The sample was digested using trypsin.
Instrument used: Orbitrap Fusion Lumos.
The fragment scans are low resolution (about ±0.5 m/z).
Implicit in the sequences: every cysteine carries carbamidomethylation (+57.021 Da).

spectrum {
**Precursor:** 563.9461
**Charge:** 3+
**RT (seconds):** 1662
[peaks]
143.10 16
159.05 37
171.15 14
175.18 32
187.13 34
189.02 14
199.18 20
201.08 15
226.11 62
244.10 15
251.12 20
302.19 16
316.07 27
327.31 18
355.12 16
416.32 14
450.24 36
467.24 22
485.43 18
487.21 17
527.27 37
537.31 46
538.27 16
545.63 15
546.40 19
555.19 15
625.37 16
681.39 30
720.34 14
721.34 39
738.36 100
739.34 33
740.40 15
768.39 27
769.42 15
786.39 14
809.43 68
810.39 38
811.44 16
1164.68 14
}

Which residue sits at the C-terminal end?
Arginine (R)

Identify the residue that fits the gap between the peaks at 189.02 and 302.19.
The separation is 113.17, consistent with leucine or isoleucine (L/I) at residue mass 113.08.

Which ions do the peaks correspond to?
- b2-H2O, 171.15
- y1, 175.18
- b2, 189.02
- y4^2+, 226.11
- b3, 302.19
- y4, 450.24
- b5, 527.27
- y5, 537.31
- y5 isotope, 538.27
- y7, 681.39
- y8-H2O, 720.34
- y8-NH3, 721.34
- y8, 738.36
- y8 isotope, 739.34
- b8, 768.39
- b8 isotope, 769.42
- y9, 809.43
- y9 isotope, 810.39

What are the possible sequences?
{"MGLPQPSGIAGGSSSSTR": "confident, 99%"}

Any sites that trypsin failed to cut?
Count: 0.

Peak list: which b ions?
b2, b3, b5 and b8.

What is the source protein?
SAP domain-containing protein (CHLRE_15g635650v5, A0A0M5MUP5), residues 1774 to 1791.